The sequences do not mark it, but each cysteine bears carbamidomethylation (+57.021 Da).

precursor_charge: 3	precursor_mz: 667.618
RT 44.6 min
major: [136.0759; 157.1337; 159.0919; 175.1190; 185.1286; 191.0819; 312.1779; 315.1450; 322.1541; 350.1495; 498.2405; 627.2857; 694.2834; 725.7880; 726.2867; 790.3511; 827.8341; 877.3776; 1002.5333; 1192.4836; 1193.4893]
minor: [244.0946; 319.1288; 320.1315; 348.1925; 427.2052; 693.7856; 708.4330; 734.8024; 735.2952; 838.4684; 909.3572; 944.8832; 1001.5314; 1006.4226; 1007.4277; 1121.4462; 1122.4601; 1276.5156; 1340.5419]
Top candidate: IAYWQM(+15.99)ADESYEADHR
Conf.: 98%
Calculated monoisotopic mass: 1999.8370 Da
Intensity explained: 73%
Cleavages seen: 12 of 15
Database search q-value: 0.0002
Protein: Dipeptidyl-peptidase 5 (AO090011000795-A, Q9Y8E3)
Location: 306-321
Protein's organism: Aspergillus oryzae
Neutral mass: 1999.832 Da
Peaks accounted for: 136.08 [imm Y] | 157.13 [a(2)] | 159.09 [imm W] | 175.12 [y(1)] | 185.13 [b(2)] | 312.18 [y(2)] | 315.15 [internal WQ] | 322.15 [internal YW-CO] | 348.19 [b(3)] | 350.15 [internal YW] | 427.21 [y(3)] | 498.24 [y(4)] | 627.29 [y(5)] | 725.79 [y(12)-NH3^2] | 726.29 [y(12)-NH3^2+i] | 790.35 [y(6)] | 877.38 [y(7)] | 1006.42 [y(8)] | 1121.45 [y(9)] | 1192.48 [y(10)] | 1193.49 [b(10)-H2O]

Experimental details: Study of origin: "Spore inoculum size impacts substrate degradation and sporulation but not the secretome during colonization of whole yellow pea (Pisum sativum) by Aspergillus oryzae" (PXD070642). Organisms in this study: Lathyrus oleraceus and Aspergillus oryzae RIB40. Experimental condition: material: aqueous extract of colonized pea; time: 7 days; medium: whole yellow pea (solid-state fermentation). Protease used: trypsin. Acquisition instrument: Orbitrap Exploris 480.